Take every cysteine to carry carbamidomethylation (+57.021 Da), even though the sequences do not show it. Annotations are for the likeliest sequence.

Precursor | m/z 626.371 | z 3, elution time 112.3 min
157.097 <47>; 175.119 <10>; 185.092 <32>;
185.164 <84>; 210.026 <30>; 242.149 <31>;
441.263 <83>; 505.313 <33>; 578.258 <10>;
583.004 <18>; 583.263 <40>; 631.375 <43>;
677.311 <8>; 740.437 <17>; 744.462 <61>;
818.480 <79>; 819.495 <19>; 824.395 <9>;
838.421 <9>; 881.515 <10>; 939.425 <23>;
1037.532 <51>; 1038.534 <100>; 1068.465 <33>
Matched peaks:
y(1) +R: 175.119
y(5): 631.375
y(6) +I: 744.462
y(7) +H: 881.515
y(7)^2: 441.263
y(8)^2 +K: 505.313
y(12)^2: 740.437
y(14)^2 +GV: 818.480
b(2) +LQ: 242.149
internal-GV: 157.097
Proposed peptides:
#1 LQGVKINDKHIETILR, probability 0.90
Modifications: none; Monoisotopic mass: 1876.0894 Da; Intensity explained: 47%; Stretches of unproven order: L1-Q2, G3-V4, K5-D8, E12-L15
Further peaks fit a co-eluting peptide: SPEDFVDMQGK, charge 2, m/z 626.78; its peaks: b(2) 185.092, y(5) 578.258, y(7) 824.395, y(8) 939.425, y(9) 1068.465

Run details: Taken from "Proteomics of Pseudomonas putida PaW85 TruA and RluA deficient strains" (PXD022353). Source organism: Pseudomonas putida KT2440. The sample: strain: PaW85 (KT2440 isogenic); material: whole cells; genotype: truA deletion; medium: M9 glucose + casamino acids; time: mid-log phase. For digestion, trypsin was used. Instrument: LTQ Orbitrap XL.